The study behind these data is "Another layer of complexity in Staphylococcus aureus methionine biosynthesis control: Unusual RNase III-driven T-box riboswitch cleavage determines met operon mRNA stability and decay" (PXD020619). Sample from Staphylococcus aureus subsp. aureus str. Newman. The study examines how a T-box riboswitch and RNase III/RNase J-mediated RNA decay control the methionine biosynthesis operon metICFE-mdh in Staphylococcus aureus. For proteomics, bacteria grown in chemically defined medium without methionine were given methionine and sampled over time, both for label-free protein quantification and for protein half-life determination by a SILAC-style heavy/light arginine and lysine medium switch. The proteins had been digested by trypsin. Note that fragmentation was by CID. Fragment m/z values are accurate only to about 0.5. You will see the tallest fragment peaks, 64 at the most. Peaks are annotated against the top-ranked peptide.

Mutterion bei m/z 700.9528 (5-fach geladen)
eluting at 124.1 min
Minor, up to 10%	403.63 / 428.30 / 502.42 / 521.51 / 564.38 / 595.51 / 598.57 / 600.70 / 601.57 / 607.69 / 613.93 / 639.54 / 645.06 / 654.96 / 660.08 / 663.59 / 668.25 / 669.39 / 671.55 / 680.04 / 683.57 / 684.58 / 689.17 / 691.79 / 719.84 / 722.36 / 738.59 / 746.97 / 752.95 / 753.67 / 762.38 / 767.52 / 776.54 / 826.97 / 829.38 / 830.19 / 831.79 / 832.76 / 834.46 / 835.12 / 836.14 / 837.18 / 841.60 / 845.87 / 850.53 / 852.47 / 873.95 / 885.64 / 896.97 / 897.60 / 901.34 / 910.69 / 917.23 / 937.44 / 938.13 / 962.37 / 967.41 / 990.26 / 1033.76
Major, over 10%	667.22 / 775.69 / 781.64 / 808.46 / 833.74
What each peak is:
  671.55 y11²⁺
  910.69 y15²⁺
  781.64 y13²⁺ or y6-NH3
Proposed peptides:
  GITMDVSQDAK[Label:13C(6)15N(2)]DWLIEEGYDEELGAR[Label:13C(6)15N(4)]PLR[Label:13C(6)15N(4)]R[Label:13C(6)15N(4)]	0.80